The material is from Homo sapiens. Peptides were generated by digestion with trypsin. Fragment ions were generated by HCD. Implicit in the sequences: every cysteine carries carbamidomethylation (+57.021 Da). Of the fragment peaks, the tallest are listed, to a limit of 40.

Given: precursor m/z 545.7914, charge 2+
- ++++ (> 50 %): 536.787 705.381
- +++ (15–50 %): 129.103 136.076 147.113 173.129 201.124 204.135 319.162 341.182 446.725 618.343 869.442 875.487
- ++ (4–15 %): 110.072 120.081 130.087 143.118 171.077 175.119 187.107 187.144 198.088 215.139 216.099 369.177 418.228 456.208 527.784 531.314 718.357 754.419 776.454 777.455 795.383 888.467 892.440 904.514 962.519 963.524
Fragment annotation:
| m/z | ion |
|---|---|
| 147.113 | y1 |
| 204.135 | y2 |
| 319.162 | y3 |
| 418.228 | y4 |
| 531.314 | y5 |
| 618.343 | y6 |
| 705.381 | y7 |
| 875.487 | y9 |
| 962.519 | y10 |
| 216.099 | b2 |
| 129.103 | y1-H2O |
| 130.087 | y1-NH3 |
| 187.107 | y2-NH3 |
| 198.088 | b2-H2O |
| 369.177 | b4-NH3 |
| 456.208 | b5-NH3 |
| 754.419 | b8-H2O |
| 869.442 | b9-H2O |
| 536.787 | parent-H2O^2 |
| 173.129 | int(LS-CO) |
| 201.124 | int(LS) |
| 963.524 | y10 isotope |
Best candidate: QSGLSSLVN(+0.98)GK
Match confidence: 0.99
Alternative assignments: none close
Mods: deamidation on N9
Theoretical neutral mass: 1089.5666 Da
Bond coverage: 9 of 10
From protein: E3 ubiquitin-protein ligase TRIM33 (TRIM33, Q9UPN9)
Protein positions: 851-861
Species: Homo sapiens
Neutral mass: 1089.568 Da